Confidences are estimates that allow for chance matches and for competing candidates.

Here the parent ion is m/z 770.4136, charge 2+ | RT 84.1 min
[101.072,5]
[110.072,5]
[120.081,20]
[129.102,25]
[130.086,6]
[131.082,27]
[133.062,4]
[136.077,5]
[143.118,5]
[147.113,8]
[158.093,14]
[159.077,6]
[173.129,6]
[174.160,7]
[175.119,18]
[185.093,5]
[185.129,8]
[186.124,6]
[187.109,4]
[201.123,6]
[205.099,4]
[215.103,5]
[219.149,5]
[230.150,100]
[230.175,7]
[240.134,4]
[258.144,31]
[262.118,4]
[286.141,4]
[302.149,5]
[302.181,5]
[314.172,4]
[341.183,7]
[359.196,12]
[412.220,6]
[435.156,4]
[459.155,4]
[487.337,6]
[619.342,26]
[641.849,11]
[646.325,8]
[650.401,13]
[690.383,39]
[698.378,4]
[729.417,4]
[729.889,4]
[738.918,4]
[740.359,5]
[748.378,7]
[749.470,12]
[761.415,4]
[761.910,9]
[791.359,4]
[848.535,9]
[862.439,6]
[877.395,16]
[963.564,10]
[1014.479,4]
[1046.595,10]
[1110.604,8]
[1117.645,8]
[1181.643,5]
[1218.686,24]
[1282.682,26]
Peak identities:
230.150 a2
258.144 b2
131.082 a1
1282.682 y11
1218.686 y11-CH4SO
175.119 y1
158.093 y1-NH3
650.401 y5
359.196 b3
749.470 y6
641.849 y11++
963.564 y8
761.910 precursor-NH3++
848.535 y7
1110.604 y9
185.129 internal AL
1117.645 y10-CH4SO
341.183 b3-H2O
487.337 y4
173.129 internal VT-CO
201.123 internal VT
412.220 b4-H2O
159.077 b1
1181.643 y10
136.077 Imm-Y
215.103 internal DV
761.415 precursor-H2O++
791.359 b7
240.134 b2-H2O
187.109 internal DV-CO
435.156 internal TAM(ox)D
314.172 internal DVV
Suggested sequence: (cam)-TVTAM(ox)DVVYALKR, probability 85%
Bond coverage: 10 of 12; Taxon: Homo sapiens; Measured neutral mass: 1538.813 Da; Order taken from the database: A10-K12

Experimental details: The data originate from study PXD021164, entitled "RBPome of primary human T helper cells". The biological material was derived from Homo sapiens. The study maps RNA-binding proteins (the RBPome) of primary T helper cells by UV crosslinking followed by oligo-dT RNA interactome capture and orthogonal organic phase separation. This human RNA interactome capture subset compares UV-crosslinked with non-crosslinked CD4+ T cell blasts cultured under TH0 conditions from separate donors, plus one induced regulatory T cell sample. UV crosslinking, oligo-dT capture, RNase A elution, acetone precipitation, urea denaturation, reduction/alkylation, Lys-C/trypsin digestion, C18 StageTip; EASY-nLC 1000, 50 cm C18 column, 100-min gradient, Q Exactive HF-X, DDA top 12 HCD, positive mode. The sample: material: CD4+ T helper cells (TH0 culture); treatment: UV crosslinking; extract: oligo-dT RNA interactome capture eluate, RNase treated. For digestion, trypsin was used. The technique used to fragment the peptides was HCD.